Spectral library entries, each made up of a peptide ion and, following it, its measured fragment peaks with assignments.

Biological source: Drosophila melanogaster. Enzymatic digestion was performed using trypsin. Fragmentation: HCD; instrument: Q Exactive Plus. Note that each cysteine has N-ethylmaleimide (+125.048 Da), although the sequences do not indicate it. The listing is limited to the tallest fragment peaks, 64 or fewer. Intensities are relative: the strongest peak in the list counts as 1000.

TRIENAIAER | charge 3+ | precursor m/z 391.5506
84.045:35 "imm. E-H2O"
84.082:67
86.097:773 "imm. L/I"
87.056:67 "imm. N"
102.056:30 "imm. E"
110.072:33
112.087:36 "imm. R-NH3"
113.133:22
116.071:20
120.081:67
129.102:95
130.087:27
136.076:55
147.113:130
149.024:734
157.134:52 "internal-AI-CO"
158.093:45 "y1-NH3"
167.034:260
173.092:35 "internal-AE-CO"
175.119:314 "y1"
185.129:29 "internal-AI"
188.103:32 "y3^2+"
199.108:150
201.087:47 "internal-AE"
217.134:63
227.103:108
241.130:30 "b2-NH3"
244.645:57 "y4^2+"
245.129:68
258.156:34 "b2"
276.167:43
279.159:53
294.181:56
304.162:76 "y2"
307.667:43 "b5^2+"
310.176:20
311.669:38
320.675:108
329.188:53
334.180:22 "b6-H2O^2+"
334.671:43 "b6-NH3^2+"
338.183:19
340.163:43
343.185:65 "b6^2+"
356.071:23
358.173:28 "y3-NH3"
368.212:22
371.241:25 "b3"
375.199:1000 "y3"
377.217:144
382.690:25
475.230:35
485.250:40
488.283:264 "y4"
500.283:102 "b4"
556.288:262
559.320:37 "y5"
614.326:273 "b5"
638.296:19
657.368:181 "a6"
668.335:34 "b6-NH3"
685.321:67
685.362:310 "b6"
686.374:124
Certainty: high

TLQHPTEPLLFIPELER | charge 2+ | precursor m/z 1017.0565
147.113:40
172.651:52
172.762:30
175.119:121 "y1"
186.087:24
187.144:75 "a2"
197.129:30 "b2-H2O"
213.159:26
215.139:82 "b2"
220.120:27
221.103:49
235.108:25
235.119:93 "internal-HP"
238.130:43 "internal-QH-CO"
248.114:30
249.098:46
251.151:28
266.125:48 "internal-QH"
272.172:29
275.175:26
343.198:69 "b3"
407.204:72
417.246:56 "y3"
430.158:28
435.235:52
452.262:317 "a4"
462.247:26 "b4-H2O"
480.257:490 "b4"
643.340:212 "y5"
673.364:45
747.331:28
756.422:61 "y6"
775.263:33
777.431:71 "y13^2+"
789.387:36 "b7-H2O"
807.400:129 "b7"
836.956:148 "y14-H2O^2+"
845.961:217 "y14^2+"
901.488:67
903.494:72 "y7"
909.992:37 "y15^2+"
995.043:31
1008.055:101 "p-H2O^2+"
1039.538:28
1058.519:27
1095.618:31
1120.826:26
1172.612:58
1226.714:383 "y10"
1244.152:28
1277.696:29 "b11"
1354.775:25
1355.768:71 "y11"
1356.754:43
1390.786:77
1391.771:50
1447.754:33
1456.803:85 "y12"
1503.803:32
1535.836:24 "y13-H2O"
1553.858:1000 "y13"
1624.800:29
1690.919:58 "y14"
1858.988:26 "b16"
Certainty: high

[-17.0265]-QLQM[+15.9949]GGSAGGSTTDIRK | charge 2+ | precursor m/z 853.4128
122.786:47
140.496:55
175.119:54
179.220:47
198.345:55
225.124:52 "b2"
257.273:54
275.962:55
303.214:114 "y2"
353.182:258 "b3"
416.297:247 "y3"
436.333:54
461.960:69
500.218:105 "b4"
531.327:66 "y4"
611.257:53
677.326:116 "y14^2+"
733.419:78 "y6"
743.809:57
745.205:78
812.402:98
821.414:1000 "p-CH4SO^2+"
825.652:65
844.402:172 "p-H2O^2+"
934.495:236 "y9"
1005.532:168 "y10"
1103.415:59
1149.592:70 "y12"
1206.607:126 "y13"
Certainty: high

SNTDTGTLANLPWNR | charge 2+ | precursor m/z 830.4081
120.081:56
129.102:60
130.065:29
147.113:49
157.061:36
159.092:59 "imm. W"
171.113:33
175.119:100 "y1"
185.056:38 "b2-NH3"
202.082:236 "b2"
216.098:51 "internal-NT"
217.082:55 "internal-TD"
240.134:71
246.182:33
258.145:31
285.120:41 "b3-H2O"
289.162:66 "y2"
303.130:68 "b3"
318.129:32 "internal-TDT"
327.166:47
345.177:28
400.146:29 "b4-H2O"
418.158:47 "b4"
475.242:35 "y3"
501.195:35 "b5-H2O"
519.204:51 "b5"
524.284:54
555.269:57 "y4-NH3"
572.295:1000 "y4"
641.253:30
653.326:54
659.263:49 "b7-H2O"
677.274:36 "b7"
685.379:187 "y5"
720.865:53 "y13-H2O^2+"
724.364:113
754.337:33
755.316:33
772.344:51 "b8-H2O"
798.459:44
799.422:279 "y6"
812.894:29
853.405:126
870.459:474 "y7"
916.787:39
917.125:45
983.542:228 "y8"
1030.529:47
1053.488:37
1070.514:39 "b11-H2O"
1071.500:40 "b11-NH3"
1084.591:119 "y9"
1088.045:59
1088.532:100 "b11"
1096.501:34
1124.589:29 "y10-NH3"
1141.612:298 "y10"
1144.594:35
1177.677:37
1183.687:61
1224.647:32 "y11-H2O"
1242.660:189 "y11"
1357.686:116 "y12"
1458.739:40 "y13"
Certainty: high